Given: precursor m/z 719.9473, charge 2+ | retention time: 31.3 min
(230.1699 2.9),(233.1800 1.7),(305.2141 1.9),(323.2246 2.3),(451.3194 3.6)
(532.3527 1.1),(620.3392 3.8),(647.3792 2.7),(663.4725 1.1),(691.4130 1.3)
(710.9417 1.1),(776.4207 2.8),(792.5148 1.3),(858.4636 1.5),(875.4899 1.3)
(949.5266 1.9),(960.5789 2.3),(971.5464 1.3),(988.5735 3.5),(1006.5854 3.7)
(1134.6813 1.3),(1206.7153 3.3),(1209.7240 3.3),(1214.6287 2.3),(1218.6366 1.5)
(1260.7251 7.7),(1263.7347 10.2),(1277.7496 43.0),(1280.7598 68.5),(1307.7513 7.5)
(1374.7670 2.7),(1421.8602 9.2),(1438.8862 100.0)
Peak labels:
y_1: 451.3194
y_3: 663.4725
y_4: 792.5148
b_2: 532.3527
b_3: 647.3792
b_4: 776.4207
b_5: 875.4899
b_6: 988.5735
b_5-NH3: 858.4636
b_6-NH3: 971.5464
a_6: 960.5789
parent-H2O++: 710.9417
parent: 1438.8862
intact tag: 305.2141
ID: (tmtpro)-ARDEVIK(tmtpro), probability 90%
Mods: a TMTpro tag on the N-terminus and a TMTpro tag on K7
Molecular formula: C51[13C]14H113N13[15N]4O18
Precursor mass error: -0.0 ppm
Explained intensity: 41%
Backbone bonds with an ion: 5 of 6
Source protein: Myosin-10 (Myh10, Q9JLT0)
Residues: 1639-1645
Taxon: Rattus norvegicus
Measured neutral mass: 1437.880 Da
Order not fixed by the main ion series: A1-R2

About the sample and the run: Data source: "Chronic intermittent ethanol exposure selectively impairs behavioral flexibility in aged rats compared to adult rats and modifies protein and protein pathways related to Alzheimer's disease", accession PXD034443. Origin (species): Rattus norvegicus. Recorded for this sample: material: hippocampus; time: aged (70 weeks old at start); tmt mix: ethanol gavage and water gavage rats; fraction: 23. The sample was digested using trypsin. Note that the instrument was Q Exactive HF.